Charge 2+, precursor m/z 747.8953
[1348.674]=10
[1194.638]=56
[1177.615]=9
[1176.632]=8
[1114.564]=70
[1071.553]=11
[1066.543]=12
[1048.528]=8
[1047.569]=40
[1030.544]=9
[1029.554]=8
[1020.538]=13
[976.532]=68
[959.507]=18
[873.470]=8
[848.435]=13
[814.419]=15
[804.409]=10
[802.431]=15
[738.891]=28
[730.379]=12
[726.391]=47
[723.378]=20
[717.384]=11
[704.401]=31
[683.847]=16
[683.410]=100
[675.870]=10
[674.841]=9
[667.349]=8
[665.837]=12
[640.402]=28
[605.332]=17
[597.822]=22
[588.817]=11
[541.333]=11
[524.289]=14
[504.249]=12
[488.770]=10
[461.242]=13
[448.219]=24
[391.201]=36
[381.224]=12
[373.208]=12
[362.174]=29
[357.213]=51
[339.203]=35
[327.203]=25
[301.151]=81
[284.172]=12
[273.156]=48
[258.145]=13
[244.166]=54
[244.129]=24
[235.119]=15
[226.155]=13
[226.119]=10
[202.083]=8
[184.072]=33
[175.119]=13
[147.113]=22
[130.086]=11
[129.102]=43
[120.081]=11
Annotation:
147.113,y1+ +K
284.172,y2+ +H
381.224,y3+ +P
723.378,y7+
976.532,y9+ +PR
488.770,y9++
1047.569,y10+ +A
524.289,y10++
1194.638,y11+ +F
597.822,y11++
675.870,y13++ +GV
202.083,b2+ +(+43.01)-TG
301.151,b3+ +V
448.219,b4+ +F
1114.564,b11+
1348.674,b13+ +PH
674.841,b13++
129.102,y1-H2O+
130.086,y1-NH3+
959.507,y9-NH3+
1029.554,y10-H2O+
1030.544,y10-NH3+
1176.632,y11-H2O+
1177.615,y11-NH3+
588.817,y11-H2O++
667.349,y13-NH3++
184.072,b2-H2O+
665.837,b13-H2O++
273.156,a3+
738.891,parent-H2O++
235.119,internal PH
120.081,Imm-F
Candidates, best first:
  (+43.01)-TGVFAPRPSTGPHK: 99%
Formula: C66H103N21O19
Calculated monoisotopic mass: 1493.7739 Da
Explained intensity: 51%
Bonds covered: 9 of 13
Order not shown by the fragments: P6-R7, P8-G11

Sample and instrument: In terms of species, the sample is from Homo sapiens. Experimental condition: clinical group: histologically normal; time: adult; material: natural killer cells; extract: basic reversed-phase peptide fractionation; method: basic reversed-phase fractionation, LTQ Orbitrap Elite; fraction: 13. Fragmentation mode: HCD.